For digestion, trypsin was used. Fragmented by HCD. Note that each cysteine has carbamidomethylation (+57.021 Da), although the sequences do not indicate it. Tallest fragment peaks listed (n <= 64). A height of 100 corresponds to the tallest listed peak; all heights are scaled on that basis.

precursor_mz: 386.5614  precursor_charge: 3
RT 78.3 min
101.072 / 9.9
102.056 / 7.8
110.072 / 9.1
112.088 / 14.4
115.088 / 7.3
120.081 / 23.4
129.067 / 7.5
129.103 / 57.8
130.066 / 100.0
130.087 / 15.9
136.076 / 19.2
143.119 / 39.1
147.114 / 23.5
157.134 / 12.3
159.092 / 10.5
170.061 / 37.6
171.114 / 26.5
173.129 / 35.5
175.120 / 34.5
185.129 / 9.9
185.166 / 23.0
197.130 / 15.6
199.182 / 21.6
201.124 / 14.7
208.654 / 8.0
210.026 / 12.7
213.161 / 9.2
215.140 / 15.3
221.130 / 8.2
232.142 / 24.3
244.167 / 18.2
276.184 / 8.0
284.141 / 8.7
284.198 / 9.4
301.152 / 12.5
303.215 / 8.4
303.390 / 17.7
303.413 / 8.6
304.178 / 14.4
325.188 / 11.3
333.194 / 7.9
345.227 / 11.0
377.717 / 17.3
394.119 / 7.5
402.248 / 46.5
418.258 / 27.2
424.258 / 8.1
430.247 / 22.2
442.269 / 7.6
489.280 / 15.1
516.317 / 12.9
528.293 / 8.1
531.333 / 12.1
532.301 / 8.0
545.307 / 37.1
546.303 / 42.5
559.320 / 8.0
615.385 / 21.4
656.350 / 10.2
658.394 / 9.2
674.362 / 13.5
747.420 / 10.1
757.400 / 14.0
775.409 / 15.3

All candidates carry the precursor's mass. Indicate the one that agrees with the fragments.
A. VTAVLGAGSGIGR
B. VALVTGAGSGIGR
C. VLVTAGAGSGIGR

VALVTGAGSGIGR, candidate B. The number of matched b and y ions is 8 for A, 10 for B and 8 for C.

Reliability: 0.99
Peak annotations: 112.088 = imm(R-NH3), 143.119 = a2, 171.114 = b2, 175.120 = y1, 232.142 = y2, 284.198 = b3, 345.227 = y3, 402.248 = y4, 489.280 = y5, 528.293 = y6-H2O, 546.303 = y6, 656.350 = y8-H2O, 674.362 = y8, 757.400 = y9-H2O, 775.409 = y9